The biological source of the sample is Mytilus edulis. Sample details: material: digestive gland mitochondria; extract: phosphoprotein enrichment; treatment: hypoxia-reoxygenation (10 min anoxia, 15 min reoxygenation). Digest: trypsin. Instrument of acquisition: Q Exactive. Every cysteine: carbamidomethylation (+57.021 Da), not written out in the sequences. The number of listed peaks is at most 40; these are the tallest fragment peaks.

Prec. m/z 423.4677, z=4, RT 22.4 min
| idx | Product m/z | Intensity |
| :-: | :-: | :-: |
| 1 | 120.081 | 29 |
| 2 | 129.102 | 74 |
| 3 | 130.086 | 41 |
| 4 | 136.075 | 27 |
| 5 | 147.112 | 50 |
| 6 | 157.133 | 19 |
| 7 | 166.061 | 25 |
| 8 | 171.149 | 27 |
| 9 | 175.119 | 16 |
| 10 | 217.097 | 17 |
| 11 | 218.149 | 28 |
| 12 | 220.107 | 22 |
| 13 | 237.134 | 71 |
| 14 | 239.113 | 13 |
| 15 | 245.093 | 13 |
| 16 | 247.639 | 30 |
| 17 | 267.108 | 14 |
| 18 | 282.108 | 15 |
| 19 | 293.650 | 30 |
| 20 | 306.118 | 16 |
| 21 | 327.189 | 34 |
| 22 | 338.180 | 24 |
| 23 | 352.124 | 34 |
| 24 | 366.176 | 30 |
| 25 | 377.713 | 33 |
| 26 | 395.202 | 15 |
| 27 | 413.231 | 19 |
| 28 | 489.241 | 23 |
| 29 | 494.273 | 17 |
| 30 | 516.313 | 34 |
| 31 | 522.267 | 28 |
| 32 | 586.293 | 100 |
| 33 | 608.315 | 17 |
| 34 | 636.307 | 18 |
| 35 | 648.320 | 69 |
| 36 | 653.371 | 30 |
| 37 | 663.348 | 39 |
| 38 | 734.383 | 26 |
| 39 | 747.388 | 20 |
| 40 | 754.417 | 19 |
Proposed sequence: VHEGVNETATHNALAK (almost certain, 99%)
PTMs: none | Elemental formula: C71H115N23O25 | Calculated mass: 1689.8434 Da | Mass error: -1.0 ppm | Cleavages seen: 10 of 15 | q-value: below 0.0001
Annotation:
y1: 147.112
y2: 218.149
y5: 516.313
y6: 653.371
y6^2: 327.189
y7: 754.417
y7^2: 377.713
y8^2: 413.231
y13^2: 663.348
b2: 237.134
b3: 366.176
b5: 522.267
b6: 636.307
y1-18: 129.102
y1-17: 130.086
a3: 338.180
a5: 494.273
a6: 608.315
internal-TH: 239.113
internal-HE: 267.108